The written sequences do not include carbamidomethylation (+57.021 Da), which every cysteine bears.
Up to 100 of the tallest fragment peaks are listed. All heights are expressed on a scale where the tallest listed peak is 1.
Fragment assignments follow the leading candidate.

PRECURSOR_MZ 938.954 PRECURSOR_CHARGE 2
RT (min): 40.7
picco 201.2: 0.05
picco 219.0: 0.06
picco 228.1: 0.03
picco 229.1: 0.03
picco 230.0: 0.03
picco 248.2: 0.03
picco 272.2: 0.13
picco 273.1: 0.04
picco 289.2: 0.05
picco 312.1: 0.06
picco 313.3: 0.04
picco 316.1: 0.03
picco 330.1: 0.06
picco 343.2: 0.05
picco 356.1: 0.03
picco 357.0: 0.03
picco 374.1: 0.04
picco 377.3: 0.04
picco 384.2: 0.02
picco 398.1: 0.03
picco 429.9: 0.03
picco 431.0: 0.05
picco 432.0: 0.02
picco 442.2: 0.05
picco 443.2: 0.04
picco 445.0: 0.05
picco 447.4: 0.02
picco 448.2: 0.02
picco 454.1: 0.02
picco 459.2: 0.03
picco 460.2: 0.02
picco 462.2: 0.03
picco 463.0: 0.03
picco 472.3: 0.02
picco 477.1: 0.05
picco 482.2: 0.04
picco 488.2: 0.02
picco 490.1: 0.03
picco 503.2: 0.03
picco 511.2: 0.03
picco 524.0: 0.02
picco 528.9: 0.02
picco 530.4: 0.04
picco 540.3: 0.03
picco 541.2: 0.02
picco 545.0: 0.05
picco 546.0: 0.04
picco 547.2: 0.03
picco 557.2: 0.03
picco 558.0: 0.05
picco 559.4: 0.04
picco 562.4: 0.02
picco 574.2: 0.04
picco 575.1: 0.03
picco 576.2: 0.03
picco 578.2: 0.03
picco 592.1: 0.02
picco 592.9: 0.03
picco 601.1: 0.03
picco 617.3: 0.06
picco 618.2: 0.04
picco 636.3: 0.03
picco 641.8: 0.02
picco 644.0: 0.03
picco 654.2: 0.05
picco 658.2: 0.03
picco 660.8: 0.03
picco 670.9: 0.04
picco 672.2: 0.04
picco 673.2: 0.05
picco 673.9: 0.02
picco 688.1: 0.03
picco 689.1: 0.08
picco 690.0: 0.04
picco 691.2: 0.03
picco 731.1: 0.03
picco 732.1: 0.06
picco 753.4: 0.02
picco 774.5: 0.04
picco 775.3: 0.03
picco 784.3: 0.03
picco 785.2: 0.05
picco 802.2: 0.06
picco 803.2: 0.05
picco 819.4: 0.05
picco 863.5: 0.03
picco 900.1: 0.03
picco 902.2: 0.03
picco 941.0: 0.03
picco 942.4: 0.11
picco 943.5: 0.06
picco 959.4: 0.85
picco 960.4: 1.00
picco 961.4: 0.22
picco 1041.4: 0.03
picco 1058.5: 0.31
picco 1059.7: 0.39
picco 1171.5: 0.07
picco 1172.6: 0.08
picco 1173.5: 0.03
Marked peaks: 272.2 (y2-NH3); 289.2 (y2); 312.1 (b4-H2O); 330.1 (b4); 384.2 (y3-H2O); 459.2 (b5-H2O); 477.1 (b5); 574.2 (b6-H2O); 592.1 (b6); 617.3 (y5); 942.4 (y8-NH3); 943.5 (y8-NH3+i); 959.4 (y8); 1041.4 (y9-NH3); 1058.5 (y9); 1171.5 (y10)
Rank 1: GSGQFDNIVPMNSQINR
Match confidence: 0.99
Modified residues: none; Calculated monoisotopic mass: 1875.8897 Da; Organism: Bacillus subtilis; Observed mass: 1875.893 Da

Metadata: The sample comes from Bacillus subtilis subsp. subtilis NCIB 3610 = ATCC 6051 = DSM 10. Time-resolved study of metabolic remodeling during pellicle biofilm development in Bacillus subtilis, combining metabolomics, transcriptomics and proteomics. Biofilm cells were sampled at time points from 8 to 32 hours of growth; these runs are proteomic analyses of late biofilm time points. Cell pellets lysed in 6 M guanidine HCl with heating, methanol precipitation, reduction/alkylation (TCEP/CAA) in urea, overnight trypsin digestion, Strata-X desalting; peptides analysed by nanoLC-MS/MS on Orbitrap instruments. Conditions of this sample: strain: NCIB 3610; material: pellicle biofilm cells; time: 28 h. Peptides were generated by digestion with trypsin. Fragmentation type: HCD. Fragment m/z values are accurate only to about 0.5.